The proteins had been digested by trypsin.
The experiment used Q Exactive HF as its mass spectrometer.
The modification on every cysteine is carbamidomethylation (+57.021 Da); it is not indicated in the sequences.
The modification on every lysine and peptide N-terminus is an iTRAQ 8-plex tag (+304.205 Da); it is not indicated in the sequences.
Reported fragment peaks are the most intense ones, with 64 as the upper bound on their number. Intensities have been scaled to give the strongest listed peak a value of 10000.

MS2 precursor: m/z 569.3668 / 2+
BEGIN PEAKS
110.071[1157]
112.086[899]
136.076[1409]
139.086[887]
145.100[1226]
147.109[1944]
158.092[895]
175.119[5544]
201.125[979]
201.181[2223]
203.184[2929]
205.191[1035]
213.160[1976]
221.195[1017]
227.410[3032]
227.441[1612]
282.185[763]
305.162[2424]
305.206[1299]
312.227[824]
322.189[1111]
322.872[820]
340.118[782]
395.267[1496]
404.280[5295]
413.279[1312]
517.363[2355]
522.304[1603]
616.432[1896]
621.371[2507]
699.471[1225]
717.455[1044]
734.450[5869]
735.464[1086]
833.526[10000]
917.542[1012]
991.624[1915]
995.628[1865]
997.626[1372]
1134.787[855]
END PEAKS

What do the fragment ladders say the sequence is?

Precursor (2+) at m/z 569.3668: neutral mass 1136.719 Da.

y series (read from the C-terminus; start 19.018, water plus a proton):
y1 175.119: +156.101 = R
y2 322.189: +147.070 = F
y4 522.304: +200.115 = maybe L/I + S, or T + V; order not shown
y5 621.371: +99.067 = V
y6 734.450: +113.079 = L/I
Interval from the last y ion to the full peptide (MH+): 403.28 = V with the terminal +304.21

b-ion ladder, read starting at the N-terminus, from a single proton (1.007):
b1 404.280: +403.273 = V with the terminal +304.21
b2 517.363: +113.083 = L/I
b3 616.432: +99.069 = V

Together the steps give VLV<200.115>FR, with each open stretch written as its mass. Read L as L or I.

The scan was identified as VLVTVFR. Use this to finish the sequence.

200.115: TV, 200.116 by calculation
The peptide's calculated mass is 1136.722 Da.

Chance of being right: 95%
Fragment ions: 175.119 y1, 322.189 y2, 522.304 y4, 621.371 y5, 734.450 y6, 404.280 b1, 517.363 b2, 616.432 b3, 158.092 y1-NH3, 305.162 y2-NH3, 699.471 b4-H2O, 413.279 internal-LVTV, 112.086 imm. R-NH3